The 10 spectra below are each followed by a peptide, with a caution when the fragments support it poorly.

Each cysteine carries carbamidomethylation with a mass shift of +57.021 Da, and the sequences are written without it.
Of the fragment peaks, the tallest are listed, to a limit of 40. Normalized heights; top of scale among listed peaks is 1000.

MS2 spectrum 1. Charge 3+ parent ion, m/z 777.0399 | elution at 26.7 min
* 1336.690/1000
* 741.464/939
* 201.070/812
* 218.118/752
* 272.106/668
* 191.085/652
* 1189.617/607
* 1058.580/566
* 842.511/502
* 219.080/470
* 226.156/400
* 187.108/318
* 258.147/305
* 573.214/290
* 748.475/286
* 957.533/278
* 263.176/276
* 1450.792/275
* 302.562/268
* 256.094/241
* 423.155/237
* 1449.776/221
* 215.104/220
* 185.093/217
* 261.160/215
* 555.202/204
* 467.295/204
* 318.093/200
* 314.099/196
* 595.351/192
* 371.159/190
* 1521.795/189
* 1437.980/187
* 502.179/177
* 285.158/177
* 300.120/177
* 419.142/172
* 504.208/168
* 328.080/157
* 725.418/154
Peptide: MSASDDTTAIFMTDTPKQIQK (0.90)
Mass error: +0.1 ppm
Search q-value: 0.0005
Protein match: Tryptophan--tRNA ligase, cytoplasmic (WRS1, Q12109)
Observed mass: 2328.098 Da
Order taken from the database: M1-S2, A3-A9, P16-K21
Ion assignments:
* 1336.690/1000 y11
* 741.464/939 y6
* 201.070/812 b2-18
* 218.118/752 unassigned
* 272.106/668 b3-18
* 191.085/652 a2
* 1189.617/607 y10
* 1058.580/566 y9
* 842.511/502 y7
* 219.080/470 b2
* 226.156/400 internal PK
* 187.108/318 unassigned
* 258.147/305 y2-17
* 573.214/290 unassigned
* 748.475/286 unassigned
* 957.533/278 y8
* 263.176/276 unassigned
* 1450.792/275 unassigned
* 302.562/268 unassigned
* 256.094/241 unassigned
* 423.155/237 unassigned
* 1449.776/221 y12
* 215.104/220 unassigned
* 185.093/217 unassigned
* 261.160/215 internal IF
* 555.202/204 unassigned
* 467.295/204 internal PKQI
* 318.093/200 internal SDD
* 314.099/196 unassigned
* 595.351/192 internal PKQIQ
* 371.159/190 unassigned
* 1521.795/189 unassigned
* 1437.980/187 unassigned
* 502.179/177 unassigned
* 285.158/177 unassigned
* 300.120/177 unassigned
* 419.142/172 internal SDDT
* 504.208/168 unassigned
* 328.080/157 unassigned
* 725.418/154 unassigned

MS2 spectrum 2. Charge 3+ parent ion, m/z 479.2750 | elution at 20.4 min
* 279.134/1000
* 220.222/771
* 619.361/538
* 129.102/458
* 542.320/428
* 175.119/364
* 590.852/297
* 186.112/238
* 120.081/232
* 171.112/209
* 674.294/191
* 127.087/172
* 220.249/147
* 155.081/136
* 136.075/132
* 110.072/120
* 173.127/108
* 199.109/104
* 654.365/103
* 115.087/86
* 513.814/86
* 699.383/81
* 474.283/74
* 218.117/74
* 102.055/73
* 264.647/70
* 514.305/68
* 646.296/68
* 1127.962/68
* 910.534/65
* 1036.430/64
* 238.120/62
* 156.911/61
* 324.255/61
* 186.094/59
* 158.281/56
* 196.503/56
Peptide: TPGPGGQAALRALAR (0.90)
Mass error: -1.7 ppm
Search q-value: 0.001
Observed mass: 1434.803 Da
Order taken from the database: T1-P2, G6-A14
Ion assignments:
* 279.134/1000 unassigned
* 220.222/771 unassigned
* 619.361/538 y13^2
* 129.102/458 unassigned
* 542.320/428 y11^2
* 175.119/364 y1
* 590.852/297 y12^2
* 186.112/238 unassigned
* 120.081/232 unassigned
* 171.112/209 a2
* 674.294/191 unassigned
* 127.087/172 unassigned
* 220.249/147 unassigned
* 155.081/136 unassigned
* 136.075/132 unassigned
* 110.072/120 unassigned
* 173.127/108 unassigned
* 199.109/104 b2
* 654.365/103 unassigned
* 115.087/86 unassigned
* 513.814/86 y10^2
* 699.383/81 unassigned
* 474.283/74 unassigned
* 218.117/74 unassigned
* 102.055/73 unassigned
* 264.647/70 unassigned
* 514.305/68 unassigned
* 646.296/68 unassigned
* 1127.962/68 unassigned
* 910.534/65 unassigned
* 1036.430/64 unassigned
* 238.120/62 b3-18
* 156.911/61 unassigned
* 324.255/61 unassigned
* 186.094/59 unassigned
* 158.281/56 unassigned
* 196.503/56 unassigned

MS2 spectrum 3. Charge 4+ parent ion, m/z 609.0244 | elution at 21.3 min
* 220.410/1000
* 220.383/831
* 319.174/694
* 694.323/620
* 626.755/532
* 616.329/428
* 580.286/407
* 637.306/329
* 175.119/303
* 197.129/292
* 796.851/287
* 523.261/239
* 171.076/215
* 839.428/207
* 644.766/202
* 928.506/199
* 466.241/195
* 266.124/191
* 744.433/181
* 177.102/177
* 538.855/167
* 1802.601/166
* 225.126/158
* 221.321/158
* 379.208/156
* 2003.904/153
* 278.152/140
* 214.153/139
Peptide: STSSFSCLSRHGGGGGGFGGGGFGSR (0.90)
Mass error: +0.4 ppm
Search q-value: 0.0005
Protein match: Keratin, type II cytoskeletal 2 epidermal (KRT2, P35908)
Observed mass: 2432.068 Da
Order taken from the database: S1-G17, G24-S25
Ion assignments:
* 220.410/1000 unassigned
* 220.383/831 unassigned
* 319.174/694 y3
* 694.323/620 y8
* 626.755/532 unassigned
* 616.329/428 unassigned
* 580.286/407 y6
* 637.306/329 y7
* 175.119/303 y1
* 197.129/292 unassigned
* 796.851/287 b17^2
* 523.261/239 y5
* 171.076/215 b2-18
* 839.428/207 unassigned
* 644.766/202 unassigned
* 928.506/199 unassigned
* 466.241/195 y4
* 266.124/191 unassigned
* 744.433/181 unassigned
* 177.102/177 unassigned
* 538.855/167 unassigned
* 1802.601/166 unassigned
* 225.126/158 unassigned
* 221.321/158 unassigned
* 379.208/156 unassigned
* 2003.904/153 unassigned
* 278.152/140 unassigned
* 214.153/139 unassigned

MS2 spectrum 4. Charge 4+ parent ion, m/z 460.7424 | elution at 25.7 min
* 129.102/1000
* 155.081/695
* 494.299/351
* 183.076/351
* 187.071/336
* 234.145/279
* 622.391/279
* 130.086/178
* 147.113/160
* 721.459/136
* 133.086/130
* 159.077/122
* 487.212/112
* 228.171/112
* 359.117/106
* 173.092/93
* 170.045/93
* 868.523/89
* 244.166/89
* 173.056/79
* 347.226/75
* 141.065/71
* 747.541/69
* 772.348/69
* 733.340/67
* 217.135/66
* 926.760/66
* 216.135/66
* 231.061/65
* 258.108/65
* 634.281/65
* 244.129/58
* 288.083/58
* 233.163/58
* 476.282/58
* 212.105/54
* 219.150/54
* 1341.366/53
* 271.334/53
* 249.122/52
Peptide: EAGEVKDDGAFVKFLSK (0.99)
Mass error: -0.5 ppm
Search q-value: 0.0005
Protein match: Large ribosomal subunit protein uL16 (RPL10, P41805)
Observed mass: 1838.940 Da
Order taken from the database: E1-G3, E4-A10
Ion assignments:
* 129.102/1000 y1-18
* 155.081/695 unassigned
* 494.299/351 y4
* 183.076/351 b2-18
* 187.071/336 unassigned
* 234.145/279 y2
* 622.391/279 y5
* 130.086/178 y1-17
* 147.113/160 y1
* 721.459/136 y6
* 133.086/130 unassigned
* 159.077/122 unassigned
* 487.212/112 unassigned
* 228.171/112 unassigned
* 359.117/106 internal DDGA
* 173.092/93 a2
* 170.045/93 unassigned
* 868.523/89 y7
* 244.166/89 unassigned
* 173.056/79 unassigned
* 347.226/75 y3
* 141.065/71 unassigned
* 747.541/69 unassigned
* 772.348/69 unassigned
* 733.340/67 unassigned
* 217.135/66 unassigned
* 926.760/66 unassigned
* 216.135/66 y2-18
* 231.061/65 unassigned
* 258.108/65 b3
* 634.281/65 unassigned
* 244.129/58 unassigned
* 288.083/58 internal DDG
* 233.163/58 unassigned
* 476.282/58 y4-18
* 212.105/54 unassigned
* 219.150/54 unassigned
* 1341.366/53 unassigned
* 271.334/53 unassigned
* 249.122/52 unassigned

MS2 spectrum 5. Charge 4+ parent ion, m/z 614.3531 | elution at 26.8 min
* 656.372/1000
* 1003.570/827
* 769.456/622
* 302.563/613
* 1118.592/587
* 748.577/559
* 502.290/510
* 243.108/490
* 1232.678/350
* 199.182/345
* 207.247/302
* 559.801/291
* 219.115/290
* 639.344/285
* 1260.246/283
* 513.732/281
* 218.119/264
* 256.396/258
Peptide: KLATGANIVGNALIDPTAKISSTAK (0.60)
Observed mass: 2453.383 Da
Ion assignments:
* 656.372/1000 b7
* 1003.570/827 y10
* 769.456/622 b8
* 302.563/613 unassigned
* 1118.592/587 y11
* 748.577/559 unassigned
* 502.290/510 y10^2
* 243.108/490 internal GAN
* 1232.678/350 unassigned
* 199.182/345 unassigned
* 207.247/302 unassigned
* 559.801/291 y11^2
* 219.115/290 unassigned
* 639.344/285 b7-17
* 1260.246/283 unassigned
* 513.732/281 unassigned
* 218.119/264 unassigned
* 256.396/258 unassigned

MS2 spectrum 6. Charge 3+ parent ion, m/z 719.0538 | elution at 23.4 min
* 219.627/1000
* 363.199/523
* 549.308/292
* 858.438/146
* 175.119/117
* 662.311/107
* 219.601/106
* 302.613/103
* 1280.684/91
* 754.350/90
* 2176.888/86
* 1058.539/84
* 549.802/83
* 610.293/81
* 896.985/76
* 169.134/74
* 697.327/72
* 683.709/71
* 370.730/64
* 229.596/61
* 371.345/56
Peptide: SGLRIGRIEDVTPVPSDSTR (0.90)
Mass error: +0.1 ppm
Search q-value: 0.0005
Observed mass: 2154.140 Da
Order taken from the database: S1-R7, I8-D10, V11-T12, P13-V14, P15-D17, S18-T19
Ion assignments:
* 219.627/1000 unassigned
* 363.199/523 y3
* 549.308/292 b10^2
* 858.438/146 y8
* 175.119/117 y1
* 662.311/107 y6
* 219.601/106 unassigned
* 302.613/103 unassigned
* 1280.684/91 b12-17
* 754.350/90 unassigned
* 2176.888/86 unassigned
* 1058.539/84 y10
* 549.802/83 unassigned
* 610.293/81 unassigned
* 896.985/76 b17^2
* 169.134/74 unassigned
* 697.327/72 unassigned
* 683.709/71 unassigned
* 370.730/64 b7^2
* 229.596/61 unassigned
* 371.345/56 unassigned

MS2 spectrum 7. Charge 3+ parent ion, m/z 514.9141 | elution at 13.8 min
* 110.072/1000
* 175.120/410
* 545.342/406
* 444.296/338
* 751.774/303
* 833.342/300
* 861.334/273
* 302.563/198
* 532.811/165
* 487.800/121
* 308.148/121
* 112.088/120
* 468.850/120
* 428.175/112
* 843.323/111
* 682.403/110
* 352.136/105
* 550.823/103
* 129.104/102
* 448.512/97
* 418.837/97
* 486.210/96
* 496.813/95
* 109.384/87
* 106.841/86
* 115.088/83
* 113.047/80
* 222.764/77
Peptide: (pyro)-QCRVCSSHTGLVR (0.90)
Mass error: +0.9 ppm
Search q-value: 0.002
Protein match: Small ribosomal subunit protein uS14B (RPS29B, P41058)
Observed mass: 1541.720 Da
Order taken from the database: Q1-R3, V4-S7, G10-V12
Ion assignments:
* 110.072/1000 imm. H
* 175.120/410 y1
* 545.342/406 y5
* 444.296/338 y4
* 751.774/303 unassigned
* 833.342/300 a7
* 861.334/273 b7
* 302.563/198 unassigned
* 532.811/165 unassigned
* 487.800/121 unassigned
* 308.148/121 unassigned
* 112.088/120 imm. R-17
* 468.850/120 unassigned
* 428.175/112 b3
* 843.323/111 b7-18
* 682.403/110 y6
* 352.136/105 unassigned
* 550.823/103 unassigned
* 129.104/102 unassigned
* 448.512/97 unassigned
* 418.837/97 unassigned
* 486.210/96 unassigned
* 496.813/95 unassigned
* 109.384/87 unassigned
* 106.841/86 unassigned
* 115.088/83 unassigned
* 113.047/80 unassigned
* 222.764/77 unassigned

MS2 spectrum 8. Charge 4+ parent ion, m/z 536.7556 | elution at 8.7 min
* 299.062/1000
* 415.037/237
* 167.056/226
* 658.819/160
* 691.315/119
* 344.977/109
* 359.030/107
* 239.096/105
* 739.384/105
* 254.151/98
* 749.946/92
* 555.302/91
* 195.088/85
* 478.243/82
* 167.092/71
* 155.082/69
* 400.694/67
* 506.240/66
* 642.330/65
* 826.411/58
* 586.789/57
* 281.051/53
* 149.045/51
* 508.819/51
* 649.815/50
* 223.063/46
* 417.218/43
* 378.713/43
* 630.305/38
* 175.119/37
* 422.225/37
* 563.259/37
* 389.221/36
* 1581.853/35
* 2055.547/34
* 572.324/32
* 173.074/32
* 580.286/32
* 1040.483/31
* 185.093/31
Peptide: (pyro)-QSLGHGQHGSGSGQSPSPSRGR (0.90)
Mass error: +1.4 ppm
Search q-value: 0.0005
Protein match: Hornerin (HRNR, Q86YZ3)
Observed mass: 2142.993 Da
Order taken from the database: Q1-H5, G11-Q14, P16-S17, P18-G21
Ion assignments:
* 299.062/1000 unassigned
* 415.037/237 unassigned
* 167.056/226 unassigned
* 658.819/160 y14^2
* 691.315/119 b7
* 344.977/109 unassigned
* 359.030/107 unassigned
* 239.096/105 unassigned
* 739.384/105 y7-17
* 254.151/98 unassigned
* 749.946/92 unassigned
* 555.302/91 y5-17
* 195.088/85 unassigned
* 478.243/82 a5
* 167.092/71 unassigned
* 155.082/69 unassigned
* 400.694/67 unassigned
* 506.240/66 b5
* 642.330/65 y6-17
* 826.411/58 y8-17
* 586.789/57 y12^2
* 281.051/53 unassigned
* 149.045/51 unassigned
* 508.819/51 unassigned
* 649.815/50 y14-18^2
* 223.063/46 unassigned
* 417.218/43 unassigned
* 378.713/43 y7^2
* 630.305/38 y13^2
* 175.119/37 y1
* 422.225/37 y8^2
* 563.259/37 b6
* 389.221/36 unassigned
* 1581.853/35 unassigned
* 2055.547/34 unassigned
* 572.324/32 y5
* 173.074/32 unassigned
* 580.286/32 unassigned
* 1040.483/31 unassigned
* 185.093/31 unassigned

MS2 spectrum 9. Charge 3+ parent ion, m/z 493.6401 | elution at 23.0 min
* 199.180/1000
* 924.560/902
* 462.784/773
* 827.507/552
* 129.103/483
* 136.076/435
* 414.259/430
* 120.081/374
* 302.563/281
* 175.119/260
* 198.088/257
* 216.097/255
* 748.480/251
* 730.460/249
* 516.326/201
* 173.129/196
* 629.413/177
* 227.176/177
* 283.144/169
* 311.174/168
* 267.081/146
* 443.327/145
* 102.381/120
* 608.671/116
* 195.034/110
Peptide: LIQSLPPTLKVNR (0.99)
Mass error: +0.3 ppm
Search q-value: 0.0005
Protein match: Large ribosomal subunit protein eL38 (RPL38, P49167)
Observed mass: 1477.898 Da
Order taken from the database: Q3-L5, K10-N12
Ion assignments:
* 199.180/1000 a2
* 924.560/902 y8
* 462.784/773 y8^2
* 827.507/552 y7
* 129.103/483 unassigned
* 136.076/435 unassigned
* 414.259/430 y7^2
* 120.081/374 unassigned
* 302.563/281 unassigned
* 175.119/260 y1
* 198.088/257 internal QS-18
* 216.097/255 internal QS
* 748.480/251 unassigned
* 730.460/249 y6
* 516.326/201 y4
* 173.129/196 unassigned
* 629.413/177 y5
* 227.176/177 b2
* 283.144/169 unassigned
* 311.174/168 unassigned
* 267.081/146 unassigned
* 443.327/145 unassigned
* 102.381/120 unassigned
* 608.671/116 unassigned
* 195.034/110 unassigned

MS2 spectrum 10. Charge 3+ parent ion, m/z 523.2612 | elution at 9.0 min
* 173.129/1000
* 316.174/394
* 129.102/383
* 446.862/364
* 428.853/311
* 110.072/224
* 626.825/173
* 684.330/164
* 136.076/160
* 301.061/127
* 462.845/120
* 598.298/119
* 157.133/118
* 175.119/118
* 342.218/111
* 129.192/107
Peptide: TVDGPSHKDWRGGR (0.90)
Mass error: -2.1 ppm
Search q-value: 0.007
Observed mass: 1566.762 Da
Order taken from the database: T1-V2, P5-D9, W10-G13
Ion assignments:
* 173.129/1000 a2
* 316.174/394 y5^2
* 129.102/383 unassigned
* 446.862/364 unassigned
* 428.853/311 unassigned
* 110.072/224 imm. H
* 626.825/173 y11^2
* 684.330/164 y12^2
* 136.076/160 unassigned
* 301.061/127 unassigned
* 462.845/120 unassigned
* 598.298/119 y10^2
* 157.133/118 unassigned
* 175.119/118 y1
* 342.218/111 unassigned
* 129.192/107 unassigned

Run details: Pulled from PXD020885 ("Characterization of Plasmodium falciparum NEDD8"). Source species: Saccharomyces cerevisiae. Digestion of the proteins employed trypsin. Recorded with HCD fragmentation (instrument: Q Exactive HF).